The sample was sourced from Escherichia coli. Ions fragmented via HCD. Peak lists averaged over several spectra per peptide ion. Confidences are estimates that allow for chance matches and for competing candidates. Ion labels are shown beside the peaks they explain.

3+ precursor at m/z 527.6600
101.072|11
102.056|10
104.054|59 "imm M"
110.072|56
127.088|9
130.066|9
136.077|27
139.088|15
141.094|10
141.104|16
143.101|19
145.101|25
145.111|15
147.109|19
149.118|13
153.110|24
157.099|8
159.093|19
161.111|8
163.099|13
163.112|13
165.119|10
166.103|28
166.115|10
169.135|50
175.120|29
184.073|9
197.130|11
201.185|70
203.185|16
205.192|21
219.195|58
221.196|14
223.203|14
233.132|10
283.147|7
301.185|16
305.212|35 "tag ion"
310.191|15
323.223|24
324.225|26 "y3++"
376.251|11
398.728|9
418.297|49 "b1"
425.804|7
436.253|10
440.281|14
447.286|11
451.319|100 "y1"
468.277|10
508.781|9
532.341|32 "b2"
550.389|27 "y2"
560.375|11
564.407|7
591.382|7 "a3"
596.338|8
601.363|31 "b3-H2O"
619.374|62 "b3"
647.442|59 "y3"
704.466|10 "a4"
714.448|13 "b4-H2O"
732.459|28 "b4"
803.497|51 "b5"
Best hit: (itraq8)-INSLAMPVK(itraq8)
ID confidence: near certain, 99%
Formula: C57[13C]14H125N17[15N]2O18S | Matched intensity: 41% | Backbone bonds with an ion: 8 of 8 | Species: Escherichia coli | Stretches of unproven order: none